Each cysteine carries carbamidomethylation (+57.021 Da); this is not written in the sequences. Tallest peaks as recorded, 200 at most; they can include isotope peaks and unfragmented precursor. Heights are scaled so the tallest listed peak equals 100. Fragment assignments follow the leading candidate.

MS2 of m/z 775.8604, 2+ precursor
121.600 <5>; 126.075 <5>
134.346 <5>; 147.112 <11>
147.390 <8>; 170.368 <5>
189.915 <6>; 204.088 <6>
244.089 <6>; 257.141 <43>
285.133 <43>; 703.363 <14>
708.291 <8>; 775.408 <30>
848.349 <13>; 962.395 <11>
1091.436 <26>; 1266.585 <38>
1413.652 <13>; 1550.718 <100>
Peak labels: 285.133 b2+, 257.141 a2+, 1266.585 y11+, 1091.436 b9+, 703.363 y6+, 848.349 b7+, 1413.652 y12+, 962.395 b8+, 147.112 y1+
Best candidate: HFGEN(+0.98)YVNELAEK
Probability: 0.85
Alternatives: -
PTMs: deamidation on N5
Chemical formula: C69H99N17O24
Error: +0.9 ppm
Cleavages seen: 6 of 12
Residues whose order the peaks leave open: G3-V7, L10-E12

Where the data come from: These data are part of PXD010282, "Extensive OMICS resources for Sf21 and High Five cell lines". Species in the dataset: Spodoptera frugiperda and Trichoplusia ni. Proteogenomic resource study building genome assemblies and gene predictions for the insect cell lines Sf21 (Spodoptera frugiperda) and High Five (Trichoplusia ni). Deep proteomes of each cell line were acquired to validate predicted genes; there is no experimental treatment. Conditions of this sample: strain: High Five; material: cells; extract: tryptic peptides, high pH reversed-phase prefractionated; method: MaxQuant Andromeda peak list, HCD FTMS. Digestion enzyme: trypsin. Fragment peaks have been charge-reduced to 1+ wherever their charge could be determined.